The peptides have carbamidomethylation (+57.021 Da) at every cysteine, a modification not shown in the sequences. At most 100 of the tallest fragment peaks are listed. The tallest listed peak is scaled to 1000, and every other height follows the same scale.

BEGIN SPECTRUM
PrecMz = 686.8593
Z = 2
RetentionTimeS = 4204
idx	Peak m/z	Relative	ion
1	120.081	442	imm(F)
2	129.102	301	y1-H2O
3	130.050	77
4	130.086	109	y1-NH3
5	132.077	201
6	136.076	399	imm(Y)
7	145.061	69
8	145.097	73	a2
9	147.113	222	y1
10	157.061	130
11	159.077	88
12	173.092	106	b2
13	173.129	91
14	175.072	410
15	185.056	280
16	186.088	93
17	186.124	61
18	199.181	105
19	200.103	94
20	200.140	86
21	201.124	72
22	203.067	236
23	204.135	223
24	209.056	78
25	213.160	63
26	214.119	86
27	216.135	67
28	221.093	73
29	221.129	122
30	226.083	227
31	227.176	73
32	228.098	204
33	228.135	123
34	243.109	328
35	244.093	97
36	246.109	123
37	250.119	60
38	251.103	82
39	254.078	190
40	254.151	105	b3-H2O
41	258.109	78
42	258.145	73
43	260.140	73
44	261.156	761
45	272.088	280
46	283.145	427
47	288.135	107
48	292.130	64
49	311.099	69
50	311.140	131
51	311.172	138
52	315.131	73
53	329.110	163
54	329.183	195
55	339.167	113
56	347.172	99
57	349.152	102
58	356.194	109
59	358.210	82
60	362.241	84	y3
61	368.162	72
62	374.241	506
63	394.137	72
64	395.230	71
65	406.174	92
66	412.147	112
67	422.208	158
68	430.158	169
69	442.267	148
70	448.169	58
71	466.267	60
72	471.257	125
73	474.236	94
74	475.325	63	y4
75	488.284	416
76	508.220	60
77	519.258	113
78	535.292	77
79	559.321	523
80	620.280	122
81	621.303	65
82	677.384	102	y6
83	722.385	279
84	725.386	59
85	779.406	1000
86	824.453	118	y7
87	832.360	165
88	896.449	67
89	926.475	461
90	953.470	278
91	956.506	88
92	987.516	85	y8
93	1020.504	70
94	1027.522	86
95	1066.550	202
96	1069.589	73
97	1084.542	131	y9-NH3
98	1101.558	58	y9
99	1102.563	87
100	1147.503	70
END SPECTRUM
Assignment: ATVNYFSDLSKK (strong, 90%)
Modified residues: none
Intensity explained: 15%
From protein: DUF5105 domain-containing protein (HMPREF0397_0337, D5RAV2)
Stretches of unproven order: A1-T2, S7-D8, S10-K11
Likely also present: DSSGTFGYANLGGK/2 at m/z 687.32, with 203.067 [b2]; 204.135 [y2]; 261.156 [y3]; 374.241 [y4]; 448.169 [b5]; 488.284 [y5]; 559.321 [y6]; 722.385 [y7]; 779.406 [y8]; 926.475 [y9]; 1027.522 [y10]

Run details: Source species: Fusobacterium nucleatum subsp. nucleatum ATCC 23726. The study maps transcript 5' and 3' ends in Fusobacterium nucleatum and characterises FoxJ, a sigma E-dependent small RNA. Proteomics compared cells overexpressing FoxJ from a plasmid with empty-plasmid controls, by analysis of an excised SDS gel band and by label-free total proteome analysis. Experimental condition: strain: ATCC 23726; material: cells; genome: NZ_CP028109.1. Proteolysis: trypsin. The spectra come from Orbitrap Fusion, and fragmentation was by HCD.